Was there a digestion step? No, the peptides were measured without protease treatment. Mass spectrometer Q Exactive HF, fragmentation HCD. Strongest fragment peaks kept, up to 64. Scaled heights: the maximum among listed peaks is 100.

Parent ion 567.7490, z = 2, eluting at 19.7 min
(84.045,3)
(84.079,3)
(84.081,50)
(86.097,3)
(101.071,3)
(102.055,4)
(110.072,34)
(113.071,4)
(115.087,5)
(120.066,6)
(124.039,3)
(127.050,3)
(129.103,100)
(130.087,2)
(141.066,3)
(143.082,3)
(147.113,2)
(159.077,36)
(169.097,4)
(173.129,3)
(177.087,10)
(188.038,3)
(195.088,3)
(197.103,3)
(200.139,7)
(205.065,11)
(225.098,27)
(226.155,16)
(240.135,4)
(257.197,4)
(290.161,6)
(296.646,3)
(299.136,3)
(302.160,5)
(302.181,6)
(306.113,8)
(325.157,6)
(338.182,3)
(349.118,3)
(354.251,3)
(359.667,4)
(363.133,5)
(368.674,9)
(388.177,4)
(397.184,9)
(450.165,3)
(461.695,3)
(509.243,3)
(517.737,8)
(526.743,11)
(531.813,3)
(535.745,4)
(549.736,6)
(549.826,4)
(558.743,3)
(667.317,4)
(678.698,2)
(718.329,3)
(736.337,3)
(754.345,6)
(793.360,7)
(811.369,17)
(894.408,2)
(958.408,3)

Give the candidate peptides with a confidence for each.
HSLGGGTGSGM[Oxidation]GT (prob. 99%)

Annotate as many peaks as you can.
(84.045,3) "?"
(84.079,3) "?"
(84.081,50) "?"
(86.097,3) "L/I immonium"
(101.071,3) "?"
(102.055,4) "y(1)-H2O"
(110.072,34) "H immonium"
(113.071,4) "?"
(115.087,5) "?"
(120.066,6) "y(1)"
(124.039,3) "?"
(127.050,3) "?"
(129.103,100) "?"
(130.087,2) "?"
(141.066,3) "?"
(143.082,3) "?"
(147.113,2) "?"
(159.077,36) "y(2)-H2O"
(169.097,4) "?"
(173.129,3) "?"
(177.087,10) "y(2)"
(188.038,3) "?"
(195.088,3) "?"
(197.103,3) "a(2)"
(200.139,7) "?"
(205.065,11) "int. GM[Oxidation]"
(225.098,27) "b(2)"
(226.155,16) "?"
(240.135,4) "?"
(257.197,4) "?"
(290.161,6) "?"
(296.646,3) "b(7)-H2O++"
(299.136,3) "?"
(302.160,5) "?"
(302.181,6) "?"
(306.113,8) "y(3)-H2O"
(325.157,6) "b(8)-H2O++"
(338.182,3) "b(3)"
(349.118,3) "int. GSGM[Oxidation]"
(354.251,3) "?"
(359.667,4) "?"
(363.133,5) "y(4)-H2O"
(368.674,9) "b(9)-H2O++"
(388.177,4) "?"
(397.184,9) "b(10)-H2O++"
(450.165,3) "y(5)-H2O"
(461.695,3) "?"
(509.243,3) "b(6)"
(517.737,8) "?"
(526.743,11) "?"
(531.813,3) "?"
(535.745,4) "precursor-CH4SO++"
(549.736,6) "?"
(549.826,4) "?"
(558.743,3) "precursor-H2O++"
(667.317,4) "b(8)"
(678.698,2) "?"
(718.329,3) "?"
(736.337,3) "b(9)-H2O"
(754.345,6) "b(9)"
(793.360,7) "b(10)-H2O"
(811.369,17) "b(10)"
(894.408,2) "b(11)-CH4SO"
(958.408,3) "b(11)"

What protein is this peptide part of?
Tubulin beta-3 chain (TUBB3, Q13509), residues 137 to 149; the same sequence is also encoded elsewhere (other genes: 9).